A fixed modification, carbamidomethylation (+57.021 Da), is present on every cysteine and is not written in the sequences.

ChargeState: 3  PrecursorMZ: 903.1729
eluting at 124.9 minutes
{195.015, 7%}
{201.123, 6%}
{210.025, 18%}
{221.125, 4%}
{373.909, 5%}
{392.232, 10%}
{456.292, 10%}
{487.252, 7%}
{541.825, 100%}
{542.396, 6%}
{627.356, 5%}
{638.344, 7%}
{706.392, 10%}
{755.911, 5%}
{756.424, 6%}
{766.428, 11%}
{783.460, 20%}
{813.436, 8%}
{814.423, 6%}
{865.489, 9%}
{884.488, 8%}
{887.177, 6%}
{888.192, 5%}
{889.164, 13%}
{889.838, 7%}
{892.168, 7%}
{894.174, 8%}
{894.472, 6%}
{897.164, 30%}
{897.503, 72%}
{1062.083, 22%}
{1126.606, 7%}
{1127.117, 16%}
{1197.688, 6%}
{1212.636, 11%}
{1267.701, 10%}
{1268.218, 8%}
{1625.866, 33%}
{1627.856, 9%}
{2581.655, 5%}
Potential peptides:
- ISVREPMQTGIKAVDSLVPIGRGQR - probable
Theoretical neutral mass: 2706.4963 Da | Precursor mass error: +0.2 ppm | Observed mass: 2706.497 Da | Order taken from the database: I1-S2, V3-R4, P6-M7, Q8-I11, K12-A13, S16-V18, P19-R25
Annotated peaks:
| m/z | ion |
|---|---|
| 783.460 | y(7) |
| 392.232 | y(7)(2+) |
| 541.825 | y(10)(2+) |
| 1197.688 | y(11) |
| 1062.083 | y(20)(2+) |
| 1126.606 | y(21)(2+) |
| 201.123 | b(2) |
| 456.292 | b(4) |
| 813.436 | b(7) |
| 1212.636 | b(11) |
| 706.392 | b(13)(2+) |
| 755.911 | b(14)(2+) |
| 1625.866 | b(15) |
| 766.428 | y(7)-17 |
| 865.489 | y(8)-17 |
| 897.164 | prec-18(3+) |
| 897.503 | prec-17(3+) |
| 1127.117 | y(21)(2+) 13C |

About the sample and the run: The study's record names Homo sapiens and Mus musculus. Digested with trypsin. The mass spectrometer used for acquisition was Q Exactive.